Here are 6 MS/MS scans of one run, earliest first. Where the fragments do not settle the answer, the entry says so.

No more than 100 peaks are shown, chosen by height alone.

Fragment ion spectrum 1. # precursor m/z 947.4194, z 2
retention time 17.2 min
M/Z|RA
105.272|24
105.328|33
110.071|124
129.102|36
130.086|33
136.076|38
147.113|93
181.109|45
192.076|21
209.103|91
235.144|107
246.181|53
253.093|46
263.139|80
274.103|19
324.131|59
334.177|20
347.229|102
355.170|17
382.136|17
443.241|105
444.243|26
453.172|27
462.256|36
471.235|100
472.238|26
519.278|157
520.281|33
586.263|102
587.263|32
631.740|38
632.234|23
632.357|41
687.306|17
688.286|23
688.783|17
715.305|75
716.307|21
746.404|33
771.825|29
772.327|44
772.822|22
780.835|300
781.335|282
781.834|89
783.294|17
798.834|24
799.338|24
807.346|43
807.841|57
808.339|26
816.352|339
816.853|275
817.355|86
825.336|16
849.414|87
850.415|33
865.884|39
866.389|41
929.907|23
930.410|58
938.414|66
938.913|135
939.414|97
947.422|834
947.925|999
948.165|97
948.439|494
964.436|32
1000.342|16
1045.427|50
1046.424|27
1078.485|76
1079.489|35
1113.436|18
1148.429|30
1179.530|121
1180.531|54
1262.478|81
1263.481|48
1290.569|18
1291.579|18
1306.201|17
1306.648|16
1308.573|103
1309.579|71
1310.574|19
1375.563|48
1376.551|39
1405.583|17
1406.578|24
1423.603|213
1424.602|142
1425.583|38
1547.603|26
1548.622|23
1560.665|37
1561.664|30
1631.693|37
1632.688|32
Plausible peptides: {"YVAHDETNDCNIGDTVK": "90%"}
Neutral mass: 1892.824 Da
Explained peaks:
110.071,immonium H
129.102,y1-H2O
130.086,y1-NH3
136.076,immonium Y
147.113,y1
181.109,AH-CO internal
209.103,AH internal
235.144,a2
246.181,y2
253.093,HD internal
263.139,b2
274.103,GDT internal
324.131,AHD internal
334.177,b3
347.229,y3
382.136,HDE internal
443.241,a4
444.243,y4-H2O
453.172,AHDE internal
462.256,y4
471.235,b4
472.238,b4 isotope
519.278,y5
520.281,y5 isotope
586.263,b5
587.263,b5 isotope
631.740,b11++
632.357,y6
687.306,a6
688.286,b12++
688.783,b12++ isotope
715.305,b6
716.307,b6 isotope
746.404,y7
771.825,y14-H2O++
772.327,y14-NH3++
772.822,y14-NH3++ isotope
780.835,y14++
781.335,y14++ isotope
781.834,y14++ 2nd isotope
807.346,y15-H2O++
807.841,y15-NH3++
808.339,y15-NH3++ isotope
816.352,b7
817.355,b7 isotope
849.414,y8
850.415,y8 isotope
865.884,y16++
866.389,y16++ isotope
938.414,parent-H2O++
938.913,parent-NH3++
939.414,parent-NH3++ isotope
947.422,parent++
947.925,parent++ isotope
964.436,y9
1045.427,b9
1046.424,b9 isotope
1078.485,y10
1079.489,y10 isotope
1148.429,b10
1179.530,y11
1180.531,y11 isotope
1262.478,b11
1263.481,b11 isotope
1290.569,y12-H2O
1291.579,y12-H2O isotope
1308.573,y12
1309.579,y12 isotope
1310.574,y12 2nd isotope
1375.563,b12
1405.583,y13-H2O
1406.578,y13-NH3
1423.603,y13
1424.602,y13 isotope
1547.603,b14
1560.665,y14
1561.664,y14 isotope
1631.693,y15
1632.688,y15 isotope

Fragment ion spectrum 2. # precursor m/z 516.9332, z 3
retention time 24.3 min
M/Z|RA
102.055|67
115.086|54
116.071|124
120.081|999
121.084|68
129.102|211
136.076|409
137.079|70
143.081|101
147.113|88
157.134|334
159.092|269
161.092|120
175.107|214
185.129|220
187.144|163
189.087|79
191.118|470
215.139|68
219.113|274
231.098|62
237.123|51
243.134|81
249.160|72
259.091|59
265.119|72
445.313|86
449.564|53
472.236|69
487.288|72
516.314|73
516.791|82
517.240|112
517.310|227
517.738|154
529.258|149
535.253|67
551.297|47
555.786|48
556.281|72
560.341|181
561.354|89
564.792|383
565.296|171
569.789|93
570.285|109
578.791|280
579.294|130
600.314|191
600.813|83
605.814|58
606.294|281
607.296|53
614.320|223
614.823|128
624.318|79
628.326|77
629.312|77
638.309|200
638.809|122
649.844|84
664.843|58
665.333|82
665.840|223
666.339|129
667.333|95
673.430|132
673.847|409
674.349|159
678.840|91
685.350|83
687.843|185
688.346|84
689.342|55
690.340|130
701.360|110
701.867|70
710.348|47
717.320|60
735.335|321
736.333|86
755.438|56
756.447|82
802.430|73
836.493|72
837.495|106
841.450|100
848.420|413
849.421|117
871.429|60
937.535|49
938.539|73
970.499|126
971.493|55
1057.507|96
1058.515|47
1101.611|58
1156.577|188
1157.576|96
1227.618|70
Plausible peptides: {"FAWERPSKGSEVVG": "99%"}
Precursor error: +2.9 ppm
Bond coverage: 5 of 13
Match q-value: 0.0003
Neutral mass: 1547.778 Da
Explained peaks:
102.055,immonium E
120.081,immonium F
121.084,immonium F isotope
159.092,immonium W
175.107,y2
191.118,a2
219.113,b2
472.236,y5-H2O
529.258,y6-H2O
629.312,b11-H2O++
638.309,b11++
638.809,b11++ isotope
665.840,y12++
666.339,y12++ isotope
678.840,b12-H2O++
687.843,b12++
688.346,b12++ isotope
690.340,b5
701.360,y13++
701.867,y13++ isotope
841.450,y9-H2O

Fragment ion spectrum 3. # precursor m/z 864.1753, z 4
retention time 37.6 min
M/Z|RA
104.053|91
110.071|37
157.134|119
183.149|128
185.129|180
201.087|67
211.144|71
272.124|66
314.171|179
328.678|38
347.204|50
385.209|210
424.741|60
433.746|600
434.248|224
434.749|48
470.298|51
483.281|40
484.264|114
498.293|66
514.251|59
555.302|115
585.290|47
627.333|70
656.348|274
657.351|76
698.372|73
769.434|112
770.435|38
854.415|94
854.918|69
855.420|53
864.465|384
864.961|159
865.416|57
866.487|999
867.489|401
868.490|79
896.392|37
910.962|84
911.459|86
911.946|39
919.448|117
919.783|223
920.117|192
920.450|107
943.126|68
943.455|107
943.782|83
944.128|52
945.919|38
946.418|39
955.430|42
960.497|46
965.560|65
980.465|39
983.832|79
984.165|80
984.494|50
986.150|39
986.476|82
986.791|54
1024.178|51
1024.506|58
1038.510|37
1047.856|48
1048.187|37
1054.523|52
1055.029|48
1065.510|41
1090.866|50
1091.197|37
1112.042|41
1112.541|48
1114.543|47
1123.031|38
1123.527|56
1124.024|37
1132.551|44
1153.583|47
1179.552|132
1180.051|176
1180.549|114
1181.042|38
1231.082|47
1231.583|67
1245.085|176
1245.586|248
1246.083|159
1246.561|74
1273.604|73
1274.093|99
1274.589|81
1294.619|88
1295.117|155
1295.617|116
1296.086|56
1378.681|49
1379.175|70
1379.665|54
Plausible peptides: {"LAEALEAPISDVDGMVIGGHSDTGMVPLTAHATR and a sodium ion in place of a proton (+21.982 Da), position not fixed by the fragments": "90%"}
Neutral mass: 3452.672 Da
Explained peaks:
104.053,immonium M
110.071,immonium H
157.134,a2
183.149,PI-CO internal
185.129,b2
201.087,AE internal
211.144,PI internal
272.124,AEA internal
314.171,b3
328.678,y6++
347.204,y3
385.209,b4
424.741,y8-H2O++
433.746,y8++
434.248,y8++ isotope
434.749,y8++ 2nd isotope
470.298,a5
483.281,y9++
484.264,y4
498.293,b5
555.302,y5
627.333,b6
656.348,y6
657.351,y6 isotope
698.372,b7
769.434,y7
770.435,y7 isotope
854.415,y17++
854.918,y17++ isotope
855.420,y17++ 2nd isotope
866.487,y8
867.489,y8 isotope
868.490,y8 2nd isotope
910.962,y18++
911.459,y18++ isotope
919.448,y27+++
919.783,y27+++ isotope
920.117,y27+++ 2nd isotope
920.450,y27+++ 3rd isotope
943.126,y28+++
943.455,y28+++ isotope
943.782,y28+++ 2nd isotope
960.497,y19++
965.560,y9
986.150,y29+++
986.476,y29+++ isotope
1054.523,y21++
1055.029,y21++ isotope
1123.031,y22++
1123.527,y22++ isotope
1124.024,y22++ 2nd isotope
1179.552,b24++
1180.051,b24++ isotope
1180.549,b24++ 2nd isotope
1181.042,b24++ 3rd isotope
1245.085,b25++
1245.586,b25++ isotope
1246.083,b25++ 2nd isotope
1273.604,y25++
1294.619,b26++
1295.117,b26++ isotope
1295.617,b26++ 2nd isotope
1378.681,y27++
1379.175,y27++ isotope
1379.665,y27++ 2nd isotope

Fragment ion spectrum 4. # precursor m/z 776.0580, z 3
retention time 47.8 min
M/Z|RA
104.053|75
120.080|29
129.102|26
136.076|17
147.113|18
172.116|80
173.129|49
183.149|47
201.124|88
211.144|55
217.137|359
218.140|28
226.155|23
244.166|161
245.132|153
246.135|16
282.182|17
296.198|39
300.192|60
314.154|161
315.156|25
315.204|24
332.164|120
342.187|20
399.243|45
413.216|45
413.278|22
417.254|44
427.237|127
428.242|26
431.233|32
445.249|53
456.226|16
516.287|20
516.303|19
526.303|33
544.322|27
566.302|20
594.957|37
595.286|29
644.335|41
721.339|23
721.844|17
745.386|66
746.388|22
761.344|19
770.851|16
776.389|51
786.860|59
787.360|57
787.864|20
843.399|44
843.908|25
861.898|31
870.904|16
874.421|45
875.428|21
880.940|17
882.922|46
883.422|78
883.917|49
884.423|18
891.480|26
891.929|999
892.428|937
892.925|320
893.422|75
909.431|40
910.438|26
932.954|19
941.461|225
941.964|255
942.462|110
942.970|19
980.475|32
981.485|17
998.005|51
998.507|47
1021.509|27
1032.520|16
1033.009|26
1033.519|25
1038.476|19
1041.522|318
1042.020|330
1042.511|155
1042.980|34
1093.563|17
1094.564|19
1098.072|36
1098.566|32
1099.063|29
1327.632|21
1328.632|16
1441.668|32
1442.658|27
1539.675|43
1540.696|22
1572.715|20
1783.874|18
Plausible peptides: none found
Neutral mass: 2325.152 Da

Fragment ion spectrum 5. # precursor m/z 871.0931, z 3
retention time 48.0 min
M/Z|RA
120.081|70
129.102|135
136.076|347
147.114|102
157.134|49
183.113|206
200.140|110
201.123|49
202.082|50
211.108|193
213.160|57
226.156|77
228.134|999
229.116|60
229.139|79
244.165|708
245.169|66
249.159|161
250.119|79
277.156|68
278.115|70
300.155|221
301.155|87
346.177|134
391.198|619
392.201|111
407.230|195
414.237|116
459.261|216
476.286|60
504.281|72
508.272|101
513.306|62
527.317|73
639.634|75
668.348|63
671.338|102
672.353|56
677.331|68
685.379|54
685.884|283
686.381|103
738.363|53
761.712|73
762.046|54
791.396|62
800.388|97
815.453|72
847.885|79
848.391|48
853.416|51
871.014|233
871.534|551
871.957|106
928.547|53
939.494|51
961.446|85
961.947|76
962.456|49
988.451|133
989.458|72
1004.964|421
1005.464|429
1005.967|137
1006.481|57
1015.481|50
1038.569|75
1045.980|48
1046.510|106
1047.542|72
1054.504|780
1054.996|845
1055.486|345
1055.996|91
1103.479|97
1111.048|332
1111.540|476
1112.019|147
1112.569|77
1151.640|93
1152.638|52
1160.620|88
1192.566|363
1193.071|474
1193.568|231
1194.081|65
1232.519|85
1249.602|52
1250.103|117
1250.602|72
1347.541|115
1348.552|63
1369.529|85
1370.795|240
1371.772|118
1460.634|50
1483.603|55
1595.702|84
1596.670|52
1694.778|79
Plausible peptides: {"LNYIVSNIVLIDEDGMEYTYPK and a sodium ion in place of a proton (+21.982 Da), position not fixed by the fragments": "90%"}
Neutral mass: 2610.257 Da
Explained peaks:
129.102,y1-H2O
136.076,immonium Y
147.114,y1
200.140,a2
202.082,SN internal
211.108,b2-NH3
213.160,IV internal
226.156,y2-H2O
228.134,b2
229.139,b2 isotope
244.165,y2
245.169,y2 isotope
249.159,YI-CO internal
250.119,NY-CO internal
277.156,YI internal
278.115,NY internal
391.198,b3
392.201,b3 isotope
407.230,y3
414.237,IVSN internal
476.286,a4
504.281,b4
508.272,y4
671.338,y5
800.388,y6
847.885,y14++
848.391,y14++ isotope
961.446,y16++
961.947,y16++ isotope
962.456,y16++ 2nd isotope
988.451,y8
989.458,y8 isotope
1004.964,y17++
1005.464,y17++ isotope
1005.967,y17++ 2nd isotope
1045.980,y18-NH3++
1054.504,y18++
1054.996,y18++ isotope
1103.479,y9
1111.048,y19++
1192.566,y20++
1193.071,y20++ isotope
1193.568,y20++ 2nd isotope
1232.519,y10
1249.602,y21++
1250.103,y21++ isotope
1250.602,y21++ 2nd isotope
1369.529,y11
1595.702,y13
1694.778,y14

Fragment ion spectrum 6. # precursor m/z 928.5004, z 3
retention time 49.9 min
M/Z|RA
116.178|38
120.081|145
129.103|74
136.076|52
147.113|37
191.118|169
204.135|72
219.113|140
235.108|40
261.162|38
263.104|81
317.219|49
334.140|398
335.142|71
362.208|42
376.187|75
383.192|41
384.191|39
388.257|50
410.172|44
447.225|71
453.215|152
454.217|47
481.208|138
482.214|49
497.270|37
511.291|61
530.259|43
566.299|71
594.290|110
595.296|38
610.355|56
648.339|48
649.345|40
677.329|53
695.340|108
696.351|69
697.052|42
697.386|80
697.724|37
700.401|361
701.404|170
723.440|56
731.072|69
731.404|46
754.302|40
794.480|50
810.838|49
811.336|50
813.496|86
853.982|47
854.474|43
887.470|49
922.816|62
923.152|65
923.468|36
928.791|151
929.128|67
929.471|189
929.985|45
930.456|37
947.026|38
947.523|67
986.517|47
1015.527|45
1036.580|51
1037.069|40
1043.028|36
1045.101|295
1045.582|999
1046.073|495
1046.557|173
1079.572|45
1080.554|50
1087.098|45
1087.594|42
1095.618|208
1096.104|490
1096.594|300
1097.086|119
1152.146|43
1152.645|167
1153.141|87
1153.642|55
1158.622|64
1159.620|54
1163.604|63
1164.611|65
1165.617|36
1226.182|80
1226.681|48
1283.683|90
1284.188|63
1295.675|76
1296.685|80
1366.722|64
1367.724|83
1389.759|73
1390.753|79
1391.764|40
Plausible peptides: {"AFDFLTPVADKVIAHCELLPSQALGK": "90%"}
Neutral mass: 2782.479 Da
Explained peaks:
120.081,immonium F
129.103,y1-H2O
147.113,y1
191.118,a2
204.135,y2
219.113,b2
317.219,y3
334.140,b3
335.142,b3 isotope
362.208,FLT internal
376.187,DFL internal
383.192,PVAD internal
384.191,PSQA internal
388.257,y4
410.172,FDF internal
453.215,a4
454.217,a4 isotope
481.208,b4
482.214,b4 isotope
497.270,PSQAL internal
511.291,PVADK internal
566.299,a5
594.290,b5
595.296,b5 isotope
610.355,PVADKV internal
648.339,y12++
677.329,b6-H2O
695.340,b6
700.401,y7
701.404,y7 isotope
813.496,y8
853.982,y16++
922.816,parent-NH3+++
923.152,parent-NH3+++ isotope
947.026,y18++
947.523,y18++ isotope
1036.580,y20-NH3++
1087.098,y21-NH3++
1087.594,y21-NH3++ isotope
1095.618,y21++
1152.146,y22++
1158.622,y11
1159.620,y11 isotope
1295.675,y12
1296.685,y12 isotope
1366.722,y13
1367.724,y13 isotope

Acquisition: The study covers Cellulophaga lytica and Pseudosulfitobacter pseudonitzschiae. The sample: material: cells from agar colonies; medium: RMAR agar (1.2% agar). Proteins were digested with trypsin. Measured on Orbitrap Exploris 480 (HCD).